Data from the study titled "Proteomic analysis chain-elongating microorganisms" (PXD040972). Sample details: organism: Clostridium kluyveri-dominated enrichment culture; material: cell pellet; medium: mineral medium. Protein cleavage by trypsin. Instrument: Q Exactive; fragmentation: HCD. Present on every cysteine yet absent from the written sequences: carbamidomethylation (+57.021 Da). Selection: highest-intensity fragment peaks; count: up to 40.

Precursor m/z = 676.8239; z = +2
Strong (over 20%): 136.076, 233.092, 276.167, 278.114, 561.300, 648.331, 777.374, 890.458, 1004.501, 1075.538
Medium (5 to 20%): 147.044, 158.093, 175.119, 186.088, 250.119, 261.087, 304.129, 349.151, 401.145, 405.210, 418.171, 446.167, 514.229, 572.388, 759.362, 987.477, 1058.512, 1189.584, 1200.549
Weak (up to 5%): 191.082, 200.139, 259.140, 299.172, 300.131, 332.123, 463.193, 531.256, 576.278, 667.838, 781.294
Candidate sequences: {"YNANLESGVETR": "firm"}
Modifications: none
Matched intensity: 84%
Neutral mass: 1351.633 Da
Order not fixed by the main ion series: G8-V9
Annotated peaks:
175.119 → y1 +R
276.167 → y2 +T
405.210 → y3 +E
561.300 → y5 +GV
648.331 → y6 +S
777.374 → y7 +E
890.458 → y8 +L
1004.501 → y9 +N
1075.538 → y10 +A
1189.584 → y11 +N
278.114 → b2 +YN
349.151 → b3 +A
463.193 → b4 +N
576.278 → b5 +L
158.093 → y1-NH3
259.140 → y2-NH3
759.362 → y7-H2O
987.477 → y9-NH3
1058.512 → y10-NH3
261.087 → b2-NH3
332.123 → b3-NH3
446.167 → b4-NH3
250.119 → a2
186.088 → int. NA
299.172 → int. ANL
300.131 → int. NAN
136.076 → immonium Y